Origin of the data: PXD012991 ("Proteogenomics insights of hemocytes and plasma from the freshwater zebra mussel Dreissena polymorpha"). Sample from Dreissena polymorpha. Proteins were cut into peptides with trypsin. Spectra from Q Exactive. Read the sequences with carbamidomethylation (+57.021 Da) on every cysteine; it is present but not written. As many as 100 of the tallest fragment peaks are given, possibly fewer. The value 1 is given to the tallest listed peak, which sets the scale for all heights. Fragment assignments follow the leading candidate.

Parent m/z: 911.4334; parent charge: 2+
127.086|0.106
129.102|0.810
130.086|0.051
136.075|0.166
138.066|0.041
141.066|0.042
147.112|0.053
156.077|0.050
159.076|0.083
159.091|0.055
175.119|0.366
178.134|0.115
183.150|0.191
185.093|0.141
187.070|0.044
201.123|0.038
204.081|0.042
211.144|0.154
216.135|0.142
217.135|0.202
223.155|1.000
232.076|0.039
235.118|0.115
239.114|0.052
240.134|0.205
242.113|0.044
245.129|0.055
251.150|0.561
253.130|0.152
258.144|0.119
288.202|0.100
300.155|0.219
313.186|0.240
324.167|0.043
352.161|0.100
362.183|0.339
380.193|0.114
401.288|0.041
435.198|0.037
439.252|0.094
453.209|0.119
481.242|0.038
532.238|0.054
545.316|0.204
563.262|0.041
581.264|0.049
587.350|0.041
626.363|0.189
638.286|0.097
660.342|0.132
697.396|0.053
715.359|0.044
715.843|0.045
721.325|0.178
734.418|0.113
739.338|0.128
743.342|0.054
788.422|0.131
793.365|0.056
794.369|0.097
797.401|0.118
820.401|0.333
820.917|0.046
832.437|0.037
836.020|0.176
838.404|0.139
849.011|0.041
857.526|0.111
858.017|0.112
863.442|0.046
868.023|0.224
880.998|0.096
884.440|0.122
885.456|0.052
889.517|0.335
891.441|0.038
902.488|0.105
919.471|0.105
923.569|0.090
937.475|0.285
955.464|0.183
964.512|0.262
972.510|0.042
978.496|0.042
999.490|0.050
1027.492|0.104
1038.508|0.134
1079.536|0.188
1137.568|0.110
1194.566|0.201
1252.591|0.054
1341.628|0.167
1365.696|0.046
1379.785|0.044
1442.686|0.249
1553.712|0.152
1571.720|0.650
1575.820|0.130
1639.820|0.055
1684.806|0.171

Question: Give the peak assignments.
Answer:
175.12: y1
223.16: a2
251.15: b2
288.20: y2
300.16: int GEI
362.18: b3-H2O
380.19: b3
401.29: y3
481.24: b4
587.35: y5
734.42: y6
743.34: b6
964.51: y8
1079.54: y9
1194.57: y10
1341.63: y11
1442.69: y12
1553.71: y13-H2O
1571.72: y13
1684.81: y14

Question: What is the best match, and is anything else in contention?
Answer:
1) HIETFDDTEFGEIIR (confidence 99%)

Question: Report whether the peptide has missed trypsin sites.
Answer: None were missed.

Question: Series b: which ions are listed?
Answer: b2, b3, b4 and b6.

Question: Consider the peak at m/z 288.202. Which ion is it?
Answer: That's y2 at m/z 288.202, in other words the last 2 residues (IR), charge 1+.